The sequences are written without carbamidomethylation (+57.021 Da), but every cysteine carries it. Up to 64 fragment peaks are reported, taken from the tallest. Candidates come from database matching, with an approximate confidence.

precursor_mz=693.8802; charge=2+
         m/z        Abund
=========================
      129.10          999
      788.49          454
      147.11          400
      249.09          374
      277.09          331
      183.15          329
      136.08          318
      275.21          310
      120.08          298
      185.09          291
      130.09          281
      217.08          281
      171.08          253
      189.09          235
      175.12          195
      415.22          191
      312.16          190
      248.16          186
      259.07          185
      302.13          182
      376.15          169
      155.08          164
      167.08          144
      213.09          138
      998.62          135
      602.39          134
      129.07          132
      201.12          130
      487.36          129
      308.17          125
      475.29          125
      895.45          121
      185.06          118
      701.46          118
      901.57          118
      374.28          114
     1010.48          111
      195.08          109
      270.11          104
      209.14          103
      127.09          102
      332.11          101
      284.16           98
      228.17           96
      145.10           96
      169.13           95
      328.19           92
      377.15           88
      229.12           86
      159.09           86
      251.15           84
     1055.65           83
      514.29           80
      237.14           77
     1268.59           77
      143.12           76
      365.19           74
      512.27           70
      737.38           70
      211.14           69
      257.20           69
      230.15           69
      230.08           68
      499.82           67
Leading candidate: TDDGPISVDLVKK
Probability: 99%
Modifications: none | Molecular formula: C60H103N15O22 | Intensity explained: 43% | Bond coverage: 11 of 12 | Organism: Treponema denticola | Stretches of unproven order: T1-D2
Ion assignments:
129.10 → y1-H2O
130.09 → y1-NH3
147.11 → y1
189.09 → a2
217.08 → b2
257.20 → y2-H2O
270.11 → int DGP
275.21 → y2
302.13 → int SVD
328.19 → int VDL
332.11 → b3
374.28 → y3
415.22 → int ISVD
487.36 → y4
499.82 → y9++
512.27 → int PISVD
602.39 → y5
701.46 → y6
788.49 → y7
901.57 → y8
998.62 → y9
1055.65 → y10
Further peaks fit a co-eluting peptide: M[Oxidation]EVDGTFDNLTK, 2+, precursor 693.32. Ions: y2 248.16, b2 277.09, b3 376.15, y4 475.29, y6 737.38, y8 895.45, y9 1010.48

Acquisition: Origin (species): Treponema denticola ATCC 35405. Sample conditions: strain: ATCC 35405. Protease used: trypsin. Acquired on Q Exactive with HCD.